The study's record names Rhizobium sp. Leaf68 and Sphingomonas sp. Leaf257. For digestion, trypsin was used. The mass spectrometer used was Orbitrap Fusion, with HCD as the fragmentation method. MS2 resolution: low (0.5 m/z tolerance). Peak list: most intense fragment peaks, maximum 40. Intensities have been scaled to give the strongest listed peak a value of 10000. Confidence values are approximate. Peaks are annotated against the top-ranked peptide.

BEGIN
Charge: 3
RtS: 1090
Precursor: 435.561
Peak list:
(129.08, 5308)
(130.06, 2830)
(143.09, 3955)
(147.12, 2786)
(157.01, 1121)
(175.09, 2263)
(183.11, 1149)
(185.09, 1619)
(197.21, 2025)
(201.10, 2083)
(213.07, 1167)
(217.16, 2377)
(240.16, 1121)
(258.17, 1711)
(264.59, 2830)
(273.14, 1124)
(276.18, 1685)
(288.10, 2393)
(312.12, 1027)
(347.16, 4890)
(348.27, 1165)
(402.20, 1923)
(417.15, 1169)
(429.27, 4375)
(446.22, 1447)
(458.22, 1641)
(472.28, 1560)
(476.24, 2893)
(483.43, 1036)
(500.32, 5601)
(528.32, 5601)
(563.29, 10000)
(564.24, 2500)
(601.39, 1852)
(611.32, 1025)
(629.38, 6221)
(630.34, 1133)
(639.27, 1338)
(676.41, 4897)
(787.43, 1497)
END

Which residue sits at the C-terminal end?
It is lysine (K).

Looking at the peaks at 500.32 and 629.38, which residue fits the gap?
A gap of 129.06 fits glutamate (E), residue mass 129.04.

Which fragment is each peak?
563.29 = y5 | 629.38 = b7 | 500.32 = b6 | 129.08 = y1-H2O | 676.41 = y6 | 347.16 = y3 | 429.27 = b5 | 143.09 = b3++ | 476.24 = y4 | 147.12 = y1 | 564.24 = y5 M+1 | 258.17 = y2-H2O | 276.18 = y2 | 458.22 = y4-H2O or y9-H2O++ | 787.43 = y7-H2O | 630.34 = b7 M+1 | 611.32 = b7-H2O

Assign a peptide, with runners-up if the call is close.
* KVGSGAELSEAEK (prob. 0.99)

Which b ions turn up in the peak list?
b3, b5, b6 and b7.

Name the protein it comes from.
Peptidase S9 (SB4_03005, A0A147J246, Sphingomonas sanguinis), residues 102 to 114; number of other genes with the same peptide: 4.